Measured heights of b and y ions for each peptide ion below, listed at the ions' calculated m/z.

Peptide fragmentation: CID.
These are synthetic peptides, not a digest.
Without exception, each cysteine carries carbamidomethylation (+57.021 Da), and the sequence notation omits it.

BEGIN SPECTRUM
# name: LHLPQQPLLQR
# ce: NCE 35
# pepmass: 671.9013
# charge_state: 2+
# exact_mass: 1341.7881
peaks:
{251.150, 260} <b2>;
{303.178, 10} <y2>;
{364.234, 500} <b3>;
{416.262, 10} <y3>;
{490.288, 10} <y8++>;
{529.346, 10} <y4>;
{546.830, 210} <y9++>;
{584.846, 20} <b10++>;
{589.346, 30} <b5>;
{615.359, 70} <y10++>;
{626.398, 110} <y5>;
{717.404, 70} <b6>;
{754.457, 30} <y6>;
{882.516, 10} <y7>;
{927.541, 20} <b8>;
{979.568, 999} <y8>;
{1040.625, 20} <b9>;
{1092.652, 260} <y9>;
{1168.684, 20} <b10>
END SPECTRUM

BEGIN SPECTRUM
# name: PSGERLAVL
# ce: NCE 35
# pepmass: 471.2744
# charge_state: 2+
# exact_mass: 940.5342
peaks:
{185.092, 70} <b2>;
{231.170, 80} <y2>;
{264.132, 10} <b5++>;
{320.674, 30} <b6++>;
{356.193, 440} <b7++>;
{371.156, 30} <b4>;
{405.727, 999} <b8++>;
{415.292, 50} <y4>;
{527.257, 50} <b5>;
{571.393, 40} <y5>;
{640.341, 40} <b6>;
{700.435, 10} <y6>;
{711.378, 320} <b7>;
{757.457, 220} <y7>;
{810.447, 210} <b8>;
{844.489, 180} <y8>
END SPECTRUM

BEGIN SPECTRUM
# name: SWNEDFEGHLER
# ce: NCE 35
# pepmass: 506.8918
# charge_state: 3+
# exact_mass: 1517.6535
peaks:
{274.119, 230} <b2>;
{306.167, 20} <y5++>;
{444.222, 70} <y7++>;
{501.736, 40} <y8++>;
{566.257, 170} <y9++>;
{611.326, 20} <y5>;
{623.278, 999} <y10++>;
{632.231, 10} <b5>;
{716.318, 40} <y11++>
END SPECTRUM

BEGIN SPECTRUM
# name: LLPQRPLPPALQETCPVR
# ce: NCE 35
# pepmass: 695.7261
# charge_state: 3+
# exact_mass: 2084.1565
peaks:
{227.175, 20} <b2>;
{371.240, 59} <y3>;
{445.213, 20} <y7++>;
{531.271, 78} <y4>;
{542.337, 20} <b10++>;
{598.879, 98} <b11++>;
{608.388, 39} <b5>;
{632.318, 118} <y5>;
{634.327, 235} <y11++>;
{662.909, 137} <b12++>;
{727.430, 98} <b13++>;
{739.395, 59} <y13++>;
{761.361, 98} <y6>;
{777.954, 78} <b14++>;
{818.525, 98} <b7>;
{857.969, 39} <b15++>;
{889.420, 78} <y7>;
{930.001, 999} <y16++>;
{956.030, 78} <b17++>;
{1002.504, 20} <y8>
END SPECTRUM

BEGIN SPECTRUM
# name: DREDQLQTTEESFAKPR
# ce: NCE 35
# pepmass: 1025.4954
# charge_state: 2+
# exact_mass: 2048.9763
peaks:
{401.178, 60} <b3>;
{516.205, 210} <b4>;
{618.372, 20} <y5>;
{644.263, 20} <b5>;
{705.404, 170} <y6>;
{757.348, 10} <b6>;
{834.447, 140} <y7>;
{885.406, 50} <b7>;
{889.931, 20} <y15++>;
{938.440, 40} <b16++>;
{963.489, 50} <y8>;
{967.982, 999} <y16++>;
{986.454, 40} <b8>;
{1064.537, 40} <y9>;
{1087.501, 10} <b9>;
{1165.585, 70} <y10>;
{1216.544, 70} <b10>;
{1293.643, 40} <y11>;
{1345.587, 110} <b11>;
{1406.727, 50} <y12>;
{1432.619, 10} <b12>;
{1534.786, 330} <y13>;
{1579.687, 20} <b13>;
{1649.813, 30} <y14>;
{1650.724, 60} <b14>;
{1778.856, 70} <y15>;
{1875.872, 20} <b16>
END SPECTRUM